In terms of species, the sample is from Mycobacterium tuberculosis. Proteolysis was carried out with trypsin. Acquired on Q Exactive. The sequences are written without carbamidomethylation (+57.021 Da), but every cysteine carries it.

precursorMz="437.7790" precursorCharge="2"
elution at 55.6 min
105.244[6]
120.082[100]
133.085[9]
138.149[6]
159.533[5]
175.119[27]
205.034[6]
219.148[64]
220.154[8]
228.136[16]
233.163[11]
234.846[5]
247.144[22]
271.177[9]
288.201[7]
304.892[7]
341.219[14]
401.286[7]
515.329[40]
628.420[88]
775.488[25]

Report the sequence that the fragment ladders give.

A precursor at m/z 437.7790 with charge 2+ means a neutral mass of 873.543 Da.

y-ion series, C-terminus onward, starting at 19.018 (water plus a proton):
y1 175.119: +156.101 = R
y2 288.201: +113.082 = L/I
y3 401.286: +113.085 = L/I
y4 515.329: +114.043 = N
y6 775.488: +260.159 = perhaps F + L/I (order unknown)
From the last y ion up to MH+: 99.06 = V

Reading, N- to C-terminus: V{260.159}NLLR (unresolved stretches are given as masses). Leu and Ile weigh the same, so both are written L.

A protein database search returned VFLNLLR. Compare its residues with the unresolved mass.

260.159 = FL (calculated 260.152)
Peptide mass: 873.544 Da (calculated).

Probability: 0.99
Labelled peaks: {"imm(F)": 120.082, "a2": 219.148, "y4": 515.329, "y1": 175.119, "y6": 775.488, "b2": 247.144, "LN internal": 228.136, "LNL internal": 341.219, "y2-NH3": 271.177, "y2": 288.201, "y3": 401.286}